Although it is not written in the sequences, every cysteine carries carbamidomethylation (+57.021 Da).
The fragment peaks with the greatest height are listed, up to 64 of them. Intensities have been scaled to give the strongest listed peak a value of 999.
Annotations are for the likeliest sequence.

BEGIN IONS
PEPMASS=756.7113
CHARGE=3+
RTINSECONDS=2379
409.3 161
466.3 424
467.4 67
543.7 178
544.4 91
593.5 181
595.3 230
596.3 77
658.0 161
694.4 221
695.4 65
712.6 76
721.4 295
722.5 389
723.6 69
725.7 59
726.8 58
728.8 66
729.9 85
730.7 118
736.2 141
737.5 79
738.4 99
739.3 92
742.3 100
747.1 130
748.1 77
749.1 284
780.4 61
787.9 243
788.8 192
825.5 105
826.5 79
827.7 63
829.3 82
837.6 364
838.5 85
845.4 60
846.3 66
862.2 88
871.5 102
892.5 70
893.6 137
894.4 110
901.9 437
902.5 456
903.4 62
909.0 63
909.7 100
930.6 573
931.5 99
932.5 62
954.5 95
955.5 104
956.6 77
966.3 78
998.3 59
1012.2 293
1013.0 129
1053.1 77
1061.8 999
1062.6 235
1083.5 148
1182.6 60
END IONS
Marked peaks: y3 +YVK (409.3), y4 +G (466.3), y5 +E (595.3), y6 +V (694.4), y7 +M (825.5), y8 +E (954.5), y9 +E (1083.5), y10 +V (1182.6), y13^2+ +YDV (780.4), b9^2+ (543.7), b10^2+ +V (593.5), b11^2+ +E (658.0), b12^2+ +E (722.5), b13^2+ +M (787.9), b14^2+ +V (837.6), b15^2+ +E (901.9), b16^2+ +G (930.6), b17^2+ +Y (1012.2), b18^2+ +V (1061.8), y4 13C (467.4), y5 13C (596.3), y6 13C (695.4)
Putative IDs:
1) RLINDPYDVVEEMVEGYVK 0.99
Modified residues: none; Share of listed intensity explained: 54%; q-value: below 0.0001; Neutral mass: 2267.112 Da

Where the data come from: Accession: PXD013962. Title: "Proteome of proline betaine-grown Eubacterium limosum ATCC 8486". The sample derives from Eubacterium limosum. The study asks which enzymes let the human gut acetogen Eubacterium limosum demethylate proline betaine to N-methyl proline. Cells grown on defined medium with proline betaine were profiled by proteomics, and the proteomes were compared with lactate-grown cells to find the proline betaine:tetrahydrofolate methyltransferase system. Protease used: trypsin. These spectra were measured on Orbitrap Fusion. MS2 resolution: low (0.5 m/z tolerance).